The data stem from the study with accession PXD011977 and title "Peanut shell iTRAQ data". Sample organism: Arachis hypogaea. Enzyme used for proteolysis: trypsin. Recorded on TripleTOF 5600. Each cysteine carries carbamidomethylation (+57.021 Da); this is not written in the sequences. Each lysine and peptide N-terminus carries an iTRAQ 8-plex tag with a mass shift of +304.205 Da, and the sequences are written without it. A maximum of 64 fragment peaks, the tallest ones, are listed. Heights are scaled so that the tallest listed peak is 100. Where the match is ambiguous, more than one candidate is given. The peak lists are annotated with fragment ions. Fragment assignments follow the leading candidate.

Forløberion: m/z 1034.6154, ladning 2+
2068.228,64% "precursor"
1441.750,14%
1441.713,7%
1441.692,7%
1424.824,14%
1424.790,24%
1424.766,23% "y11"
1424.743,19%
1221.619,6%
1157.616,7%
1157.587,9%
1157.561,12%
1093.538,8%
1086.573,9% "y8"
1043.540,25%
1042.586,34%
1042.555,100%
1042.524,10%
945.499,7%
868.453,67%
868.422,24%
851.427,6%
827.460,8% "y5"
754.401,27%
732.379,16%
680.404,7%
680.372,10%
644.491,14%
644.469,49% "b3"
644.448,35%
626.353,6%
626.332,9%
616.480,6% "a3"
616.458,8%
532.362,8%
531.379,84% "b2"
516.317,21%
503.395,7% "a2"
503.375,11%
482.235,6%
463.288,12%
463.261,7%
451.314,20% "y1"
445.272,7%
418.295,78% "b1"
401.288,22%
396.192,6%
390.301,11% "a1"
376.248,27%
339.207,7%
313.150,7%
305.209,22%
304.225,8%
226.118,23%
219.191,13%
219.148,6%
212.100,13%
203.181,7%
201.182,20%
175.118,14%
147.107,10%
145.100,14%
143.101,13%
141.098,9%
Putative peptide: LLLPQITSAFGGDK [90%]
Theoretical neutral mass: 2067.2189 Da; Mass error: -1.3 ppm; Share of listed intensity explained: 30%; Backbone bonds with an ion: 6 of 13; Precursor neutral mass: 2067.216 Da
Apparently also in the isolation window: ASYQNPQGAQNENDPTNTTIFVGNLDPNVTDDLLR, 4+, precursor 1034.76. Ions: y1 = 175.118; y3 = 401.288; y4 = 516.317; b4 = 754.401; y8 = 945.499; y9 = 1042.555; b9 = 1221.619